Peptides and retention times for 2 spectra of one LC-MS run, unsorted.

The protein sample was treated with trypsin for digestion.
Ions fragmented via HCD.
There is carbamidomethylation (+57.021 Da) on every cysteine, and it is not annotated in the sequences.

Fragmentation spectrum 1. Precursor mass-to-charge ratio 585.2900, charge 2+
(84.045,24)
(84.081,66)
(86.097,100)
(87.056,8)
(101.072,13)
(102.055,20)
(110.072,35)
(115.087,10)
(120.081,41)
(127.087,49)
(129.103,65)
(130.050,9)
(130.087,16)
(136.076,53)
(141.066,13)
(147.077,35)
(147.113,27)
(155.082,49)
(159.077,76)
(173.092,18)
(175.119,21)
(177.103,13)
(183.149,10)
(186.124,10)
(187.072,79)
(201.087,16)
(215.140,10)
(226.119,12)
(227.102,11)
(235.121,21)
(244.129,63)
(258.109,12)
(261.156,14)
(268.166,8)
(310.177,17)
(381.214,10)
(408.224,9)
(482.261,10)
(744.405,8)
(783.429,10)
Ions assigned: 86.097 is imm. L/I; 187.072 is b2; 159.077 is a2; 84.081 is imm. K-NH3; 129.103 is y1-H2O; 136.076 is imm. Y; 147.113 is y1; 84.045 is imm. E-H2O; 102.055 is imm. E; 310.177 is y2; 130.087 is y1-NH3; 258.109 is b3; 783.429 is y7; 381.214 is y3; 482.261 is y4
Best match: DAAESTLTAYK (99%)
Elution time: 24.5 minutes

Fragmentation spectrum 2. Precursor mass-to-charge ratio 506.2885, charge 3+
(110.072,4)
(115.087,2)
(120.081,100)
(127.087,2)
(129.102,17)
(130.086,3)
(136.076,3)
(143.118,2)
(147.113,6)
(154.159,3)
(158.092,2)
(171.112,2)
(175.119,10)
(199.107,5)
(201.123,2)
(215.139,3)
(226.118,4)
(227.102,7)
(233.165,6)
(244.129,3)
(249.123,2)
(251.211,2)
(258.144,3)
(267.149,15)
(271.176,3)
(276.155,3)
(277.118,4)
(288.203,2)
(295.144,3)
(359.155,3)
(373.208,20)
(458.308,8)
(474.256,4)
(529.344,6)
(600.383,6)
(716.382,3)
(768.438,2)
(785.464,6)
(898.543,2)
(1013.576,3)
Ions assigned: 120.081 is imm. F; 175.119 is y1; 458.308 is y4; 529.344 is y5; 600.383 is y6; 785.464 is y8; 233.165 is a2; 244.129 is b4-NH3^2+; 271.176 is y2-NH3; 359.155 is int DKD; 1013.576 is y10; 143.118 is int IG-CO; 158.092 is y1-NH3; 288.203 is y2; 171.112 is int IG; 898.543 is y9; 768.438 is y8-NH3
Best match: IFDKDIGQAAGLLR (99%)
Elution time: 47.6 minutes